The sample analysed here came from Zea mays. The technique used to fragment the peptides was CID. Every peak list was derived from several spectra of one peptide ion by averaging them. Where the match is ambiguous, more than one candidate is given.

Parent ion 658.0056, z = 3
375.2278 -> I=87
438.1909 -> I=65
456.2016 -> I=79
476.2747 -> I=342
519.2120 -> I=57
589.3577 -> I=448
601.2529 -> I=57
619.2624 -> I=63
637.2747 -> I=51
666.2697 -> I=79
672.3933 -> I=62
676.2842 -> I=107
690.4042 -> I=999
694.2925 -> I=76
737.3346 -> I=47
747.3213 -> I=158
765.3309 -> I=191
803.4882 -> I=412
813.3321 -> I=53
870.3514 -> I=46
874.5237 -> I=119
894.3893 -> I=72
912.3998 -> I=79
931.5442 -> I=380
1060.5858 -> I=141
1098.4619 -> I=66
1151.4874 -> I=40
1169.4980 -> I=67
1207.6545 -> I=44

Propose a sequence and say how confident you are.
#1 EVSGTYGAFEGAITLTSLR (high)

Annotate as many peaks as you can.
y3 = 375.2278, y4 = 476.2747, y5 = 589.3577, y6 = 690.4042, y7 = 803.4882, y8 = 874.5237, y9 = 931.5442, y10 = 1060.5858, y11 = 1207.6545, b6 = 637.2747, b7 = 694.2925, b8 = 765.3309, b9 = 912.3998, b11 = 1098.4619, b12 = 1169.4980, y6-H2O = 672.3933, b5-H2O = 456.2016, b6-H2O = 619.2624, b7-H2O = 676.2842, b8-H2O = 747.3213, b9-H2O = 894.3893, b12-H2O = 1151.4874, a8 = 737.3346

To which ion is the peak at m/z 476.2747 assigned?
The ion observed at m/z 476.2747 is y4. It represents the last 4 residues (TSLR), charge 1+.

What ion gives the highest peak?
The signal at m/z 690.4042 is annotated y6: the last 6 residues (TLTSLR), charge 1+.

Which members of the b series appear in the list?
b6, b7, b8, b9, b11 and b12.